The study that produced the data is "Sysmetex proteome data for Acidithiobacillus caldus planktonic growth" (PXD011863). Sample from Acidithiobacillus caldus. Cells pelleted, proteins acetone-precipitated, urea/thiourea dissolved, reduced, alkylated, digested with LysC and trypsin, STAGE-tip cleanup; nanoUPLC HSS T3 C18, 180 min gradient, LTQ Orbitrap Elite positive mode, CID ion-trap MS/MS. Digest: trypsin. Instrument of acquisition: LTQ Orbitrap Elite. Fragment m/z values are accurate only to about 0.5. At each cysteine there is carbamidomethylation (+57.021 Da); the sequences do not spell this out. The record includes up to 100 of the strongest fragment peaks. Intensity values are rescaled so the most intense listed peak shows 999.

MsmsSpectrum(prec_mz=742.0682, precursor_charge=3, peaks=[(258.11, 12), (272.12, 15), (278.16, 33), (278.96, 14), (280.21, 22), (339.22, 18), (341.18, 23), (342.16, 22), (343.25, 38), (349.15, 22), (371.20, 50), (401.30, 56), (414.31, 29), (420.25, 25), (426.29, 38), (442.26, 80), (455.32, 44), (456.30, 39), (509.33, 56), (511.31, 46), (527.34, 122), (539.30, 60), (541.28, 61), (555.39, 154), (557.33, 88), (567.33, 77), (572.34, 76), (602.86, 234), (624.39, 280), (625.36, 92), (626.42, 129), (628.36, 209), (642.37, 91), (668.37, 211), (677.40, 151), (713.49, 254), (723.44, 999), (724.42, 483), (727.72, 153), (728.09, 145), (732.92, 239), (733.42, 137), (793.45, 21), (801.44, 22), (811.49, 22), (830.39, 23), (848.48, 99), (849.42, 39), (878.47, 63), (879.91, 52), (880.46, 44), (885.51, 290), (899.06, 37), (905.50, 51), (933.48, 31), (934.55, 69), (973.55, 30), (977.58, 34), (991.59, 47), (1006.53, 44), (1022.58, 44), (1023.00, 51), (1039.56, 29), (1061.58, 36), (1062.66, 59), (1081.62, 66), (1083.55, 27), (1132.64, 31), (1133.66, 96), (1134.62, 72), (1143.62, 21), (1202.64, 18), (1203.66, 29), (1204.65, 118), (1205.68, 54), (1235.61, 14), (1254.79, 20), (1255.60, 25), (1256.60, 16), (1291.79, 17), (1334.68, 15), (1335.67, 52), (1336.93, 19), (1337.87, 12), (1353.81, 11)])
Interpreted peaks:
y16(2+)	885.51
b15(2+)	848.48
y10(2+)	572.34
b9	934.55
b10	1081.62
b10(2+)	541.28
y5-18	511.31
y18(2+)	1006.53
b4	455.32
y8	933.48
b19(2+)	1039.56
y4-18	414.31
b8-18	801.44
y10	1143.62
b12	1291.79
Ranking:
1. VLELPPLGDFPLQEFPVGEK 0.90
Mods: none
Calculated mass: 2223.1827 Da
Mass error: +0.0 ppm
Matched intensity: 13%
Bonds covered: 7 of 19
Measured neutral mass: 2223.183 Da
Order not shown by the fragments: V1-L2, E3-L4, P5-D9, P11-L12, Q13-F15, P16-E19